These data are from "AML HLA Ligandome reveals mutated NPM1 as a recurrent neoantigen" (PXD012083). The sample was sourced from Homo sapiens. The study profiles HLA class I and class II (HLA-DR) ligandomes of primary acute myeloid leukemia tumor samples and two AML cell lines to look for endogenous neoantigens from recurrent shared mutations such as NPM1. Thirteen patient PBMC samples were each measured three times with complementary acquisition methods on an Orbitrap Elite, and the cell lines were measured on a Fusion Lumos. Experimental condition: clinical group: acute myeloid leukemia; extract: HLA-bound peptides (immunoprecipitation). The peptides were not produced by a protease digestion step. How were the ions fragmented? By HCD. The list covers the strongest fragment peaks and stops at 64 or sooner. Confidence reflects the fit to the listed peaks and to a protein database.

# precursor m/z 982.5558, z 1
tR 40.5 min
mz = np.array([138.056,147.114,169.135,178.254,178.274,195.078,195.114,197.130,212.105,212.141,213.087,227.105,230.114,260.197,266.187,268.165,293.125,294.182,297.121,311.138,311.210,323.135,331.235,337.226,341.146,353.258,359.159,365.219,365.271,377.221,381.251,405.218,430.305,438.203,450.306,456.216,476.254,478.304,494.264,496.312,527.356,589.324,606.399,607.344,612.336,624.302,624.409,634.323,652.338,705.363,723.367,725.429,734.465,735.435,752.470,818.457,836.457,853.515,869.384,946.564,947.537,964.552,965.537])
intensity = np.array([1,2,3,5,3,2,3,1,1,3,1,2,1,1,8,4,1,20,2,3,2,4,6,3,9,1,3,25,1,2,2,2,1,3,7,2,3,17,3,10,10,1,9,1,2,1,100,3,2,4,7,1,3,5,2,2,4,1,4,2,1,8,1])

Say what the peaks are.
y1 = 147.114, internal-PV-CO = 169.135, internal-PP = 195.114, internal-PV = 197.130, internal-TQ-H2O = 212.105, internal-TQ = 230.114, y2 = 260.197, internal-PVA = 268.165, internal-PPV = 294.182, y3 = 331.235, b3 = 359.159, internal-PPVA = 365.219, internal-PVAL = 381.251, y4 = 430.305, b4-H2O = 438.203, b4 = 456.216, internal-PPVAL = 478.304, y5 = 527.356, y6 = 624.409, b6-H2O = 634.323, b6 = 652.338, b7-H2O = 705.363, b7 = 723.367, y7-NH3 = 735.435, y7 = 752.470, b8 = 836.457, y8 = 853.515, parent-H2O = 964.552, parent-NH3 = 965.537

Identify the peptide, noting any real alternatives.
1) ETQPPVALK (99%)